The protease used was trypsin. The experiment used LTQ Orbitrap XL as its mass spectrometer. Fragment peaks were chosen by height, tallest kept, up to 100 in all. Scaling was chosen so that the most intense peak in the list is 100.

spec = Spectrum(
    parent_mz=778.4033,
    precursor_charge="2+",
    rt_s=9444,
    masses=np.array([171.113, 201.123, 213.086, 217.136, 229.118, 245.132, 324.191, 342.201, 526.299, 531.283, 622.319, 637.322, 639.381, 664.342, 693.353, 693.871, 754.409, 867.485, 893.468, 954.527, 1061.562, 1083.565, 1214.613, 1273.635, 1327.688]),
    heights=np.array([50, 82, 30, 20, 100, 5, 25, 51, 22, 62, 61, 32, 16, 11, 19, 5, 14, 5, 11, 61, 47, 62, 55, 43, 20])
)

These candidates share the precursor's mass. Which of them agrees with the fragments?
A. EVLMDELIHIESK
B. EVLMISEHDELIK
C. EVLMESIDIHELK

The peptide is EVLMESIDIHELK (C). b and y ions matched in the spectrum: 6 for A, 7 for B and 11 for C.

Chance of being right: 0.99
Peaks accounted for: 201.123 = a2+, 217.136 = int(LM-CO), 229.118 = b2+, 245.132 = int(LM), 324.191 = b3-H2O+, 342.201 = b3+, 526.299 = y4+, 639.381 = y5+, 664.342 = y11++, 754.409 = y6+, 867.485 = y7+, 954.527 = y8+, 1083.565 = y9+, 1214.613 = y10+, 1327.688 = y11+